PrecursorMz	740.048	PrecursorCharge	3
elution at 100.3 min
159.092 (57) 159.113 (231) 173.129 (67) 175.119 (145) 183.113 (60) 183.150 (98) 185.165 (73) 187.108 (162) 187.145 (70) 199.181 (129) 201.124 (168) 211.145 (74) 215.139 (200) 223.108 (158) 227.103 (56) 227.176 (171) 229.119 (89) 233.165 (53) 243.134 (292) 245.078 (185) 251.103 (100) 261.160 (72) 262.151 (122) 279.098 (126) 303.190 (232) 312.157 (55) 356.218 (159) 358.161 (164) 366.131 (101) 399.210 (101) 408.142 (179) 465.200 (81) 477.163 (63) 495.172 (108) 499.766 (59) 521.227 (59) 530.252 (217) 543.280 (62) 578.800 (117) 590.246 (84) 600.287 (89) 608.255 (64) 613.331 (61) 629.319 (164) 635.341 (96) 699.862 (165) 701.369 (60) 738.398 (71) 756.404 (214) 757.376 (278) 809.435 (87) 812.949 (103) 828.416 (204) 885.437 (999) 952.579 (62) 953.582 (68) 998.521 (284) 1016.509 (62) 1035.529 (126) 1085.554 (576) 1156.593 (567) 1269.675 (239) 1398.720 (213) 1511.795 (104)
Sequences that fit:
1. VSYDEILELASLGAQVMHSR (99%)
Elemental formula: C96H156N26O32S | Matched intensity: 82% | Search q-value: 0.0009 | Precursor neutral mass: 2217.122 Da
Annotated peaks:
159.092 (57)(?) 159.113 (231)(a(2)) 173.129 (67)(internal SL-CO) 175.119 (145)(y(1)) 183.113 (60)(internal SL-H2O) 183.150 (98)(?) 185.165 (73)(?) 187.108 (162)(b(2)) 187.145 (70)(?) 199.181 (129)(internal IL-CO) 201.124 (168)(internal SL) 211.145 (74)(?) 215.139 (200)(internal EI-CO) 223.108 (158)(internal SY-CO) 227.103 (56)(?) 227.176 (171)(internal IL) 229.119 (89)(?) 233.165 (53)(?) 243.134 (292)(internal EI) 245.078 (185)(internal DE) 251.103 (100)(internal SY) 261.160 (72)(?) 262.151 (122)(y(2)) 279.098 (126)(internal YD) 303.190 (232)(?) 312.157 (55)(?) 356.218 (159)(internal EIL) 358.161 (164)(internal DEI) 366.131 (101)(internal SYD) 399.210 (101)(y(3)) 408.142 (179)(internal YDE) 465.200 (81)(b(4)) 477.163 (63)(?) 495.172 (108)(internal SYDE) 499.766 (59)(y(9)^2+) 521.227 (59)(internal YDEI) 530.252 (217)(y(4)) 543.280 (62)(y(10)^2+) 578.800 (117)(y(11)^2+) 590.246 (84)(?) 600.287 (89)(?) 608.255 (64)(?) 613.331 (61)(?) 629.319 (164)(y(5)) 635.341 (96)(y(12)^2+) 699.862 (165)(y(13)^2+) 701.369 (60)(?) 738.398 (71)(?) 756.404 (214)(y(14)^2+) 757.376 (278)(y(6)) 809.435 (87)(?) 812.949 (103)(y(15)^2+) 828.416 (204)(y(7)) 885.437 (999)(y(8)) 952.579 (62)(?) 953.582 (68)(?) 998.521 (284)(y(9)) 1016.509 (62)(y(18)^2+) 1035.529 (126)(?) 1085.554 (576)(y(10)) 1156.593 (567)(y(11)) 1269.675 (239)(y(12)) 1398.720 (213)(y(13)) 1511.795 (104)(y(14))

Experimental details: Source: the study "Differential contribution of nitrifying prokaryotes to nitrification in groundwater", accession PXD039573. Sample conditions: material: groundwater filter biomass (0.2 µm); setting: karstic carbonate rock aquifer groundwater; extract: phenol-chloroform protein extract, in-gel tryptic digest. The proteins were cleaved with trypsin. MS/MS on Q Exactive HF, fragmentation by HCD.